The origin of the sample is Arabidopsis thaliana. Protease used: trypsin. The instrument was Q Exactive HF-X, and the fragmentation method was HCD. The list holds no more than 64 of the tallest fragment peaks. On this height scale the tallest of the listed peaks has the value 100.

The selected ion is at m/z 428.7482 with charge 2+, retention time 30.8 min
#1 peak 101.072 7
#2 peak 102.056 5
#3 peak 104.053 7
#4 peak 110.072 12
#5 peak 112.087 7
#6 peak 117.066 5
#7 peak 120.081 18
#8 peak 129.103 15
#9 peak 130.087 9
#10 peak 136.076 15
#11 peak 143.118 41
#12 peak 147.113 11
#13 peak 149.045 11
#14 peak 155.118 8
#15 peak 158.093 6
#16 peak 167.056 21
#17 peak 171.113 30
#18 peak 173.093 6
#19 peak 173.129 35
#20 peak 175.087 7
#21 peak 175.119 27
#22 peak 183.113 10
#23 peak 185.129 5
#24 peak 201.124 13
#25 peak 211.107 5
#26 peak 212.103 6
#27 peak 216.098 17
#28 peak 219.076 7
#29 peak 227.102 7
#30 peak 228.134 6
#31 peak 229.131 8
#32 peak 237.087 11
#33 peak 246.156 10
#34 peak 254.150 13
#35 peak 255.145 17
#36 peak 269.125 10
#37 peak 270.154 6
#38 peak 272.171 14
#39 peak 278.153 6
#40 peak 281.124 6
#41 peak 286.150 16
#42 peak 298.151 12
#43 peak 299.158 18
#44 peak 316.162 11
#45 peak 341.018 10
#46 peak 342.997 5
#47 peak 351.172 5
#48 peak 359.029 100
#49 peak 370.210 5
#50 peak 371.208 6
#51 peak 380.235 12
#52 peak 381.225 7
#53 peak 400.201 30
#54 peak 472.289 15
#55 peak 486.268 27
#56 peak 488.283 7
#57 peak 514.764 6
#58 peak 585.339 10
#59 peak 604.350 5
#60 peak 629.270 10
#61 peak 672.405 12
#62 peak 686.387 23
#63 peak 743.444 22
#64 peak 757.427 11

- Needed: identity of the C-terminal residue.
  Arginine, i.e. R.

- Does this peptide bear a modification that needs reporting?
  Nope.

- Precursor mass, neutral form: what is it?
  Evaluating 2 × (m/z − 1.00728) gives 855.482 Da.

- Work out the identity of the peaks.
  imm(R-NH3) = 112.087, a2 = 143.118, y1-NH3 = 158.093, b2 = 171.113, y1 = 175.119, y4-NH3^2+ = 228.134, y2-NH3 = 255.145, y2 = 272.171, y4 = 472.289, y6 = 686.387

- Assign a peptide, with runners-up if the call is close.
  #1 AVVDSLPR	high

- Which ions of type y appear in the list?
  y1, y2, y4 and y6.

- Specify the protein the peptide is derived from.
  alpha,alpha-trehalose-phosphate synthase (UDP-forming) (AN1_LOCUS6063, A0A654EMT0), residues 460 to 467.

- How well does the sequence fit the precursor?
  Calculated m/z: 428.7480; error: +0.5 ppm.

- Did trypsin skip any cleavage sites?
  Missed sites: 0.